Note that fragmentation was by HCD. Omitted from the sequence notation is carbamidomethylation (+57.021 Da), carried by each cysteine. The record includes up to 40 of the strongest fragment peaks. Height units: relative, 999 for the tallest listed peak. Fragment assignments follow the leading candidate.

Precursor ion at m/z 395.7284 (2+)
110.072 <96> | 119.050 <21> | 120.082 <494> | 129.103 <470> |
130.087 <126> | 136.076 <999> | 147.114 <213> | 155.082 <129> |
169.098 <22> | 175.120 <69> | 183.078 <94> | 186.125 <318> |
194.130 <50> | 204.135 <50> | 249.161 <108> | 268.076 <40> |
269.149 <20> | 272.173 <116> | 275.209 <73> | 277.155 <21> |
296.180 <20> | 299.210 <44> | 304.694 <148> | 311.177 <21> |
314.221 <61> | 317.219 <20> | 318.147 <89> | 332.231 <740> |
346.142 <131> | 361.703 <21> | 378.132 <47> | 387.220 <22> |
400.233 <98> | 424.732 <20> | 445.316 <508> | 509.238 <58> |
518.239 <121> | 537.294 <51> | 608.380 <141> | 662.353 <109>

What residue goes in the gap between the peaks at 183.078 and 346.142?
Peak-to-peak difference 163.064; matches tyrosine (Y), residue mass 163.063.

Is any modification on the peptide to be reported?
Yes, record cyclisation to pyroglutamate on the N-terminus.

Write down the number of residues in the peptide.
The peptide is 7 residues long.

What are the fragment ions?
y(1) 147.114, y(2) 275.209, y(3) 332.231, y(4) 445.316, y(5) 608.380, y(5)++ 304.694, b(2) 183.078, b(3) 346.142, y(1)-H2O 129.103, y(1)-NH3 130.087, y(3)-H2O 314.221, y(5)-NH3++ 296.180, a(2) 155.082, a(3) 318.147, precursor-NH3++ 387.220, int GK 186.125, int YI-CO 249.161, int YI 277.155, int IGK 299.210, Imm-Y 136.076

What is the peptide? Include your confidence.
#1 (pyro)-QAYIGKK	99%

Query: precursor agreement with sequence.
Calc. m/z 395.7265, error +4.7 ppm.